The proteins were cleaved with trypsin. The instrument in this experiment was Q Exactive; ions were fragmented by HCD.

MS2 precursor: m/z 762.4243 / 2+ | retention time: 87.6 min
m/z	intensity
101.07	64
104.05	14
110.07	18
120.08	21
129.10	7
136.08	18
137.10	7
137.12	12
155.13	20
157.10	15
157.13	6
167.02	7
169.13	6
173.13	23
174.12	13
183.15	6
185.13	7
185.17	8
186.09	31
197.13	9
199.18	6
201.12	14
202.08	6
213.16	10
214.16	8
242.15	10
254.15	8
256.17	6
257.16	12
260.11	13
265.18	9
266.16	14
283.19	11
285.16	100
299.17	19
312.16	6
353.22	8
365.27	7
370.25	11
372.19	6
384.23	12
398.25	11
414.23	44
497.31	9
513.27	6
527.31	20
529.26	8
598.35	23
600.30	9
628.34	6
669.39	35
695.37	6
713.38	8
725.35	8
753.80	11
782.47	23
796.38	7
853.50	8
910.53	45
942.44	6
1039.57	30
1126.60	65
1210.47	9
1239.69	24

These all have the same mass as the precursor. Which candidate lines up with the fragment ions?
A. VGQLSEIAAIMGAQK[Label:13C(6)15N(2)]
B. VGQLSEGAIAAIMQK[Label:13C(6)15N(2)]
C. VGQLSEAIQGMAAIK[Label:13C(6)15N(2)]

Candidate B.

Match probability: 99%
Peak identities:
101.07	immonium Q
104.05	immonium M
129.10	a_2
137.12	y_1-H2O
155.13	y_1
157.10	b_2
157.13	internal-AI-CO
173.13	internal-LS-CO
185.13	internal-AI
186.09	internal-GQ
201.12	internal-LS
214.16	internal-QL-CO
242.15	internal-QL
256.17	internal-AIA
257.16	a_3
260.11	internal-MQ
265.18	y_2-H2O
266.16	y_2-NH3
283.19	y_2
285.16	b_3
299.17	internal-GQL
370.25	a_4
398.25	b_4
414.23	y_3
527.31	y_4
598.35	y_5
669.39	y_6
725.35	b_8-NH3
782.47	y_7
910.53	y_9
1039.57	y_10
1126.60	y_11
1239.69	y_12